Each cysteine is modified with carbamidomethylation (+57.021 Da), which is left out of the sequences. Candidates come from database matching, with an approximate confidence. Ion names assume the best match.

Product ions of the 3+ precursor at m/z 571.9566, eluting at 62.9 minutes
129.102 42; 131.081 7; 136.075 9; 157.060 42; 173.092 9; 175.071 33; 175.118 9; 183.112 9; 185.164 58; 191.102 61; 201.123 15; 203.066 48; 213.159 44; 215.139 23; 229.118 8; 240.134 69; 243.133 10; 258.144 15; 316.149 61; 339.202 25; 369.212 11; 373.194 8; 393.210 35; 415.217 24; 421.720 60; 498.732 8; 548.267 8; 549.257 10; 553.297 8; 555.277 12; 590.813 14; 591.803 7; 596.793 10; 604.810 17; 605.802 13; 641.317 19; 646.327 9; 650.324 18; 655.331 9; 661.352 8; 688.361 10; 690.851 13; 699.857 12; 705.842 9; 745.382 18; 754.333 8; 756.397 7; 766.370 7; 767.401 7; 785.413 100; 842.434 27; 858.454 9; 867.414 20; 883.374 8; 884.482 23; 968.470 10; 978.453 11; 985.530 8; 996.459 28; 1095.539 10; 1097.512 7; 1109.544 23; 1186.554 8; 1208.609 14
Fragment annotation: y2 191.102, y10 1186.554, y11^2 650.324, y12^2 699.857, y13^2 756.397, b2 203.066, b3 316.149, b4 415.217, b11^2 641.317, b12^2 705.842, y2-H2O 173.092, y12-H2O^2 690.851, a2 175.071
Assignment: SDIVIETHKEEELTA
Confidence: 50%
Also possible: SDLVIETHKEEELTA, probability 50%
I/L variants: identical fragment masses.
Neutral mass: 1712.848 Da

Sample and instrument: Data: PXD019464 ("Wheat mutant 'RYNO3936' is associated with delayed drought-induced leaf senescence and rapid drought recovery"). The analysed material came from Triticum aestivum. Wheat mutant RYNO3936 and its wild-type parent Tugela DN were subjected to water deficit stress and re-watering. Leaf proteomes were compared over time (day 0, 7, 14, 21) by iTRAQ LC-MS. Recorded for this sample: material: leaf. Proteolytic enzyme: trypsin. The spectra were recorded on Orbitrap Fusion.